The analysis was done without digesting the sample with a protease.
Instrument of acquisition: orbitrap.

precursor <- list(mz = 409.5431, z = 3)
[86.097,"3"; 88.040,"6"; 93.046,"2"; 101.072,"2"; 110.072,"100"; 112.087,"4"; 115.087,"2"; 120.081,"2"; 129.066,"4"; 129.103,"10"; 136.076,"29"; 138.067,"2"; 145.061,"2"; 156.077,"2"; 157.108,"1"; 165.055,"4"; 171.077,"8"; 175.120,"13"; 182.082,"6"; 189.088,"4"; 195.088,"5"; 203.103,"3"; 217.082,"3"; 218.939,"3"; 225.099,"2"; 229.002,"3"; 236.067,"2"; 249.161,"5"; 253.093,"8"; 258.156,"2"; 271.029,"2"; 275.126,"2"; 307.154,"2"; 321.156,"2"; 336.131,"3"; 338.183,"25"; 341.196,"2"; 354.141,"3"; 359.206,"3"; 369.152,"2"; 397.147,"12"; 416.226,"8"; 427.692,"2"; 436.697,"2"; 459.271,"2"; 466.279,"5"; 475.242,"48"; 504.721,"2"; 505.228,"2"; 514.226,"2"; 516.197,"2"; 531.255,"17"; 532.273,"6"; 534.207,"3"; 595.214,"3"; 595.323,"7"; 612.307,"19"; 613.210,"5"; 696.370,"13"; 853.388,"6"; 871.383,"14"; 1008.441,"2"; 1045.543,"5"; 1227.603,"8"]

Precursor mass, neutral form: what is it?
1225.607 Da. Working: subtract the proton mass 1.00728 from the m/z, then multiply by 3.

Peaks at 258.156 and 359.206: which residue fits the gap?
The difference is 101.050, which corresponds to threonine (T), residue mass 101.048.

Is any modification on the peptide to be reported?
No.

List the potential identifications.
1. RTTGDTERKY [0.98]

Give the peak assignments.
- 136.076: immonium Y
- 531.255: b5
- 696.370: y5
- 416.226: b4
- 595.323: y4
- 182.082: y1
- 88.040: immonium D
- 466.279: y3
- 1045.543: b9
- 112.087: immonium R-NH3
- 359.206: b3
- 258.156: b2
- 341.196: b3-H2O
- 514.226: b5-NH3
Probable co-eluting peptide: TDHGSDHHYR (3+, m/z 408.84): y1 175.120, b2 217.082, y2 338.183, b3 354.141, y3 475.242, y4 612.307, y7 871.383, y8 1008.441